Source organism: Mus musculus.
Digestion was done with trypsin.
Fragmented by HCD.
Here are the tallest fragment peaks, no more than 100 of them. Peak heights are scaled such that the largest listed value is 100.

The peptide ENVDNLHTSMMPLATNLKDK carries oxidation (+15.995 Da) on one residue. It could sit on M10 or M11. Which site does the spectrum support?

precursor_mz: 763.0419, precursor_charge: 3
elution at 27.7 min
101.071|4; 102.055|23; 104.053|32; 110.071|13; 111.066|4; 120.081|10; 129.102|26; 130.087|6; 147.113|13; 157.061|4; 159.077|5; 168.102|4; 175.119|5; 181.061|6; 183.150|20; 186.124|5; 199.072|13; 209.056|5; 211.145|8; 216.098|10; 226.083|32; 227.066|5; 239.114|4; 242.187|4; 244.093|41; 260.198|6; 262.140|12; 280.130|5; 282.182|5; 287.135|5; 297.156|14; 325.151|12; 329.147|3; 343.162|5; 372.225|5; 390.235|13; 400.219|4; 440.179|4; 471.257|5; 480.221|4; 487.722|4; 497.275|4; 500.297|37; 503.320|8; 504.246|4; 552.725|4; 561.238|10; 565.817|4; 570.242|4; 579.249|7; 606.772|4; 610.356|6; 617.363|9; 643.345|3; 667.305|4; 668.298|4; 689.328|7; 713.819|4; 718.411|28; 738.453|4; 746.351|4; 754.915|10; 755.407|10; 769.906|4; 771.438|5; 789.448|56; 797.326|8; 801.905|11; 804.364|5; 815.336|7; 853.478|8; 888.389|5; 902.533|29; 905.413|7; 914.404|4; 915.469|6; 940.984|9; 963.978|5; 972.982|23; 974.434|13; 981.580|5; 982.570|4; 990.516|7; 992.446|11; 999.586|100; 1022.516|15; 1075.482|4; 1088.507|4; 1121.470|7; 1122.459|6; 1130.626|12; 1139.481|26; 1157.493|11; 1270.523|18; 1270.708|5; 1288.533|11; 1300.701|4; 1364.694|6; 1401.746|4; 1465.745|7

The peptide is ENVDNLHTSM(ox)MPLATNLKDK, with the modification on M10. There is a fit between b10^2 at 579.249, y10 at 1130.626 and b10 at 1157.493 and M10, and none between b10^2 at 579.249, y10 at 1130.626 and b10 at 1157.493 and M11.

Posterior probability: 99%
Interpreted peaks:
mz,ion
147.11,y1
262.14,y2
390.24,y3
503.32,y4
617.36,y5
718.41,y6
789.45,y7
902.53,y8
999.59,y9
500.30,y9^2
1130.63,y10
565.82,y10^2
1364.69,y12
1465.75,y13
801.91,y14^2
915.47,y16^2
972.98,y17^2
1022.52,y18^2
244.09,b2
343.16,b3
1157.49,b10
579.25,b10^2
1288.53,b11
129.10,y1-H2O
130.09,y1-NH3
372.23,y3-H2O
771.44,y7-H2O
981.58,y9-H2O
1300.70,y12-CH4SO
1401.75,y13-CH4SO
769.91,y14-CH4SO^2
940.98,y17-CH4SO^2
963.98,y17-H2O^2
990.52,y18-CH4SO^2
226.08,b2-H2O
227.07,b2-NH3
325.15,b3-H2O
440.18,b4-H2O
667.31,b6-H2O
804.36,b7-H2O
905.41,b8-H2O
992.45,b9-H2O
1139.48,b10-H2O
570.24,b10-H2O^2
1270.52,b11-H2O
102.06,a1
216.10,a2
183.15,internal PL-CO
211.15,internal PL
239.11,internal HT
242.19,internal LK
282.18,internal PLA
287.14,internal ATN
329.15,internal NVD
400.22,internal LATN
471.26,internal NLKD
480.22,internal DNLH
497.28,internal PLATN
610.36,internal PLATNL
104.05,imm(M)
110.07,imm(H)